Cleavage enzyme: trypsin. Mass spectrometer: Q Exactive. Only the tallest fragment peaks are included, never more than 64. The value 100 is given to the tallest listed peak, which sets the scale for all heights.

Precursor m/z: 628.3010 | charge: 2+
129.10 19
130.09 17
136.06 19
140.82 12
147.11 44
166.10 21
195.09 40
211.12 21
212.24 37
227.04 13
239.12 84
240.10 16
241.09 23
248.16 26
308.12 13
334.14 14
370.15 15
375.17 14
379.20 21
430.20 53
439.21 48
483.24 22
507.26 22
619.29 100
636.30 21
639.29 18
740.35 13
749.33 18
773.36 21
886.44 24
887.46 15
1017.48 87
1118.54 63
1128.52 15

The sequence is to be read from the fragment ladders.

The uncharged mass of the precursor at m/z 628.3010 (2+) is 1254.587 Da.

y series, C-terminal end first, starting from the mass of water plus a proton (19.018):
y1 147.11: +128.09 = K
y2 248.16: +101.05 = T
y3 379.20: +131.04 = M
y4 507.26: +128.06 = Q
y5 636.30: +129.04 = E
y6 773.36: +137.06 = H
y7 886.44: +113.08 = L/I
y8 1017.48: +131.04 = M
y9 1118.54: +101.06 = T
Taking the last y ion from MH+ leaves 137.05 = H

The b ions, taken from the N-terminus, build up from a proton (1.007):
b2 239.12: +238.11 = perhaps H + T (order unknown)
b3 370.15: +131.03 = M
b4 483.24: +113.09 = L/I
b6 749.33: +266.09 = perhaps E + H (order unknown)

With a calculated mass of 1254.585 Da, HTMLHEQMTK is the matched peptide. The mass differences alone cannot distinguish L from I.

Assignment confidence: 0.99
Ion assignments: 129.10 is y1-H2O+ | 130.09 is y1-NH3+ | 147.11 is y1+ | 211.12 is a2+ | 239.12 is b2+ | 248.16 is y2+ | 370.15 is b3+ | 375.17 is b6++ | 379.20 is y3+ | 430.20 is b7-H2O++ | 439.21 is b7++ | 483.24 is b4+ | 507.26 is y4+ | 619.29 is prec-H2O++ | 636.30 is y5+ | 749.33 is b6+ | 773.36 is y6+ | 886.44 is y7+ | 1017.48 is y8+ | 1118.54 is y9+